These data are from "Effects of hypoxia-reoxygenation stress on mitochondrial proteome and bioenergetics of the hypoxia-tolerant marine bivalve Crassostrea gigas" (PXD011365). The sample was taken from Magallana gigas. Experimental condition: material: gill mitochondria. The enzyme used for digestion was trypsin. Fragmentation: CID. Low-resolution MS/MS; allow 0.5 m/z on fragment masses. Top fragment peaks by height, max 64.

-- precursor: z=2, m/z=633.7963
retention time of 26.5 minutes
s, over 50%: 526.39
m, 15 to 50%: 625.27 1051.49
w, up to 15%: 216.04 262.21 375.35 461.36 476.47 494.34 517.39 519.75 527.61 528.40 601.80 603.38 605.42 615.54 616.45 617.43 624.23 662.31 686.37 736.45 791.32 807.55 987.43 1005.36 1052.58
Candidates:
1) TNPM(ox)AMETISR (prob. 98%)
Molecular formula: C50H87N15O19S2 | Matched intensity: 69% | Cleavages seen: 5 of 10 | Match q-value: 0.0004 | Observed mass: 1265.578 Da | Order not shown by the fragments: T1-N2, P3-A5, T8-I9, S10-R11
Assignments: 526.39 y9++, 1051.49 y9+, 605.42 y5+, 736.45 y6+, 517.39 y9-H2O++, 476.47 y4+, 1052.58 y9+ isotope, 262.21 y2+, 662.31 b6+